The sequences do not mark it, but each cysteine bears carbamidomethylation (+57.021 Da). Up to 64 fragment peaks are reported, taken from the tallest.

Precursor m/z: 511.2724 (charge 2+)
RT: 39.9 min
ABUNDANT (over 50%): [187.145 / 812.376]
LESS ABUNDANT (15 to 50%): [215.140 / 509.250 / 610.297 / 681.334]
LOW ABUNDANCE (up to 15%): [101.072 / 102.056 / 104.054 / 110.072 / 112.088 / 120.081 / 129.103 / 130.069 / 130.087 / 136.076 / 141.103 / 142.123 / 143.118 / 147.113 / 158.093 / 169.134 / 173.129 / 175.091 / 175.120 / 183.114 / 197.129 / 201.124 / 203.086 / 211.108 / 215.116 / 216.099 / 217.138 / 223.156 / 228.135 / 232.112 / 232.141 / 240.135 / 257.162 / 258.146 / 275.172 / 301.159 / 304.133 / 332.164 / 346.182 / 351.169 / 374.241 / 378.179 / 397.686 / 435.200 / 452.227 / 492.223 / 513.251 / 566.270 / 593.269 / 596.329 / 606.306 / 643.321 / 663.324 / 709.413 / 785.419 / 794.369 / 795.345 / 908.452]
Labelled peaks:
Q immonium: 101.072
E immonium: 102.056
F immonium: 120.081
y1-H2O: 129.103
y1-NH3: 130.087
y1: 147.113
b2-NH3: 211.108
b2: 228.135
a3: 257.162
y2-NH3: 258.146
y2: 275.172
y3: 374.241
y8: 908.452
Peptide: INGSEFVQK, 90%
Elemental formula: C45H72N12O15
Monoisotopic mass: 1020.5240 Da
Error: +6.1 ppm
Share of listed intensity explained: 9%
From protein: 26S proteasome regulatory subunit 6B homolog (PR26, Q5A0L8)
Location: 220-228
Taxon: Candida albicans
Precursor neutral mass: 1020.530 Da
Order not shown by the fragments: G3-F6
Apparently also in the isolation window: HIDFAHNSPYGGGR, charge 3, m/z 509.91; its peaks: y1 175.120, y2 232.141, y4 346.182, y5 509.250, b4 513.251, y6 606.306

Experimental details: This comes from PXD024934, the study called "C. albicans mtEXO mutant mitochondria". The biological material was derived from Candida albicans. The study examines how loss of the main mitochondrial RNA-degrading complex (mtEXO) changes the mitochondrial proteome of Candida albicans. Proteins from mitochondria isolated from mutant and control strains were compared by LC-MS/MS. The digest was prepared with trypsin. Instrument: LTQ Orbitrap Elite, HCD.